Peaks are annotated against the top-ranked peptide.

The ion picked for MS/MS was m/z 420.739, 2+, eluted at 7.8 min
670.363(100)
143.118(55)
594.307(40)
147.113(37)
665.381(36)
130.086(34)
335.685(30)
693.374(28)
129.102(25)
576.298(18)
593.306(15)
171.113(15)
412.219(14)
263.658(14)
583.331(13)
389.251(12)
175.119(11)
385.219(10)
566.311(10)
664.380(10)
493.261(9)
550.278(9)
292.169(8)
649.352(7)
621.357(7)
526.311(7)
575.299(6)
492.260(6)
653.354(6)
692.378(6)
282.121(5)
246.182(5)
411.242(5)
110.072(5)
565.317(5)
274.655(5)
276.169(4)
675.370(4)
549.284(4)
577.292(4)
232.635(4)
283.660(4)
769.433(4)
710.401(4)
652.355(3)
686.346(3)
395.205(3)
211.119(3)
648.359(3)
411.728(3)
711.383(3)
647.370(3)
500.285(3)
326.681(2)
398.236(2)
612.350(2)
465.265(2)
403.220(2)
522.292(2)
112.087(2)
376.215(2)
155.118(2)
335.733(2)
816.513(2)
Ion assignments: 670.363 [y6], 143.118 [a2], 335.685 [y6 2+], 171.113 [b2], 263.658 [y4 2+], 583.331 [y5], 389.251 [y3], 175.119 [y1], 385.219 [y7 2+], 292.169 [y5 2+], 526.311 [y4], 282.121 [int SGH], 110.072 [imm. H], 276.169 [y2], 769.433 [y7], 652.355 [y6-H2O], 395.205 [int SGHL], 411.728 [parent-H2O 2+], 326.681 [y6-H2O 2+], 112.087 [imm. R-NH3], 376.215 [y7-H2O 2+]
Peptide call: AVSGHLTR
How sure: 0.99
Formula: C35H61N13O11; Bond coverage: 7 of 7; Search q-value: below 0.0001; Source protein: Transcription antitermination protein NusB (nusB, B2UNF0); Organism: Akkermansia muciniphila; Observed mass: 839.463 Da

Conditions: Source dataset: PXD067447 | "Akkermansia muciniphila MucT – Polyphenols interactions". Sample species: Akkermansia muciniphila ATCC BAA-835. The sample: strain: MucT (ATCC BAA-835); material: cells; medium: basal medium; treatment: vehicle control; time: 21 h. Cleavage enzyme: trypsin. Spectra were recorded on Orbitrap Exploris 480 using HCD fragmentation.